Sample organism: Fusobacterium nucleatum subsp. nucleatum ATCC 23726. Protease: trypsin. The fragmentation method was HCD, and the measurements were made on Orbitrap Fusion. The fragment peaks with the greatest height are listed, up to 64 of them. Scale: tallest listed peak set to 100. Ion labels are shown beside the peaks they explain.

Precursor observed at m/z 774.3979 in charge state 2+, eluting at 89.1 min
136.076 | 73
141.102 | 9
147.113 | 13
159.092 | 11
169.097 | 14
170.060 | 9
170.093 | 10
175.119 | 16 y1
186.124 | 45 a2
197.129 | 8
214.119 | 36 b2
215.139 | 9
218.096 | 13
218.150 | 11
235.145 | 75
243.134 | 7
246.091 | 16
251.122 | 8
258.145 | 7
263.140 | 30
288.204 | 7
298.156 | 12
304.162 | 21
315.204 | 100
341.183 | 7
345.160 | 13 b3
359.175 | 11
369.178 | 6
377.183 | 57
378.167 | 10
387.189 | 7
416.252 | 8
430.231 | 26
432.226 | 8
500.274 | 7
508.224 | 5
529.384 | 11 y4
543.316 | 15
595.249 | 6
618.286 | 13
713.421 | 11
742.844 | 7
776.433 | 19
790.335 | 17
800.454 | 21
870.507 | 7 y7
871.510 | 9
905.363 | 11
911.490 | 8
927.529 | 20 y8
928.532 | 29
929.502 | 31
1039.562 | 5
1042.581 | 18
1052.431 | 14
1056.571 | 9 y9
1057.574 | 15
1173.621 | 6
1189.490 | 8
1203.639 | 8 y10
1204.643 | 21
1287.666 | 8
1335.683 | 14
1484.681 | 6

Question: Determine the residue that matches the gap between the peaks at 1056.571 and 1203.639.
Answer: The observed gap, 147.068, agrees with the residue mass of phenylalanine (F), 147.068.

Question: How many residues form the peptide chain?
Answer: Peptide length = 13 residues.

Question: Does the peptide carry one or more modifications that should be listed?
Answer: No modification to report.

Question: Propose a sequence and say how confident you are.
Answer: NVMFEGPEDLLKR, confident, 99%